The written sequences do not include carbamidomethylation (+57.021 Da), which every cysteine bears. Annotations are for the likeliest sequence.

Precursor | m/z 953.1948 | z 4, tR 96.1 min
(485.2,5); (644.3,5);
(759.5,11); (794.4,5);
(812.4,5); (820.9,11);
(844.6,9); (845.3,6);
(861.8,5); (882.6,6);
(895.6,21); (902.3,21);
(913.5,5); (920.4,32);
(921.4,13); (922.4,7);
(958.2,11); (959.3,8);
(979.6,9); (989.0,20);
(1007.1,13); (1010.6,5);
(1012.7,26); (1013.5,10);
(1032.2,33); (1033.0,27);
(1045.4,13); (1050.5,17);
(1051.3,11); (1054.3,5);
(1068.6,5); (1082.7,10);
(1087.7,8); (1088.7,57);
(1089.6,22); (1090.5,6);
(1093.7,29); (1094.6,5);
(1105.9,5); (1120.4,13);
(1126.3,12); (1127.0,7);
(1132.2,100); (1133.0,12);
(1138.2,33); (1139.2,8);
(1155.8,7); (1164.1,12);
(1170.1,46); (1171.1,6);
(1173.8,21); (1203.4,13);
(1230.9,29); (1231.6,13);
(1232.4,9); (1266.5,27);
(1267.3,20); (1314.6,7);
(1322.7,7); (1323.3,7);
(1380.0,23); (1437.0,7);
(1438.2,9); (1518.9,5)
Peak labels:
485.2 y_3
794.4 y_6
895.6 y_16^2+
1032.2 y_19^2+
1088.7 y_20^2+
1138.2 y_21^2+
1173.8 y_22^2+
1230.9 y_23^2+
820.9 y_23^3+
1266.5 y_24^2+
844.6 y_24^3+
1380.0 y_26^2+
1437.0 y_27^2+
1012.7 y_28^3+
1050.5 y_29^3+
1093.7 y_30^3+
1132.2 y_31^3+
979.6 y_18-18^2+
920.4 y_26^3+ or b_8-18
958.2 y_27^3+ or b_18-18^2+
Peptide call: GM(ox)VLDENYNNLANAVISVSGINHDVTSGDHGDYFR (0.90)
PTMs: oxidation on M2 | Monoisotopic mass: 3808.7387 Da | Share of listed intensity explained: 52% | Protein: Carboxypeptidase N catalytic chain (CPN1, P15169) | Protein positions: 344-378 | Precursor neutral mass: 3808.750 Da

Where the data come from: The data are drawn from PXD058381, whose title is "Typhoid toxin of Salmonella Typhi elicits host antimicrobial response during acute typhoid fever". The sample is from Homo sapiens. Experimental condition: material: blood plasma, immunodepleted of 14 abundant proteins. Enzymatic digestion was performed using trypsin. The instrument was LTQ Orbitrap Elite, and the fragmentation method was CID. Expect fragment mass errors of up to 0.5 m/z.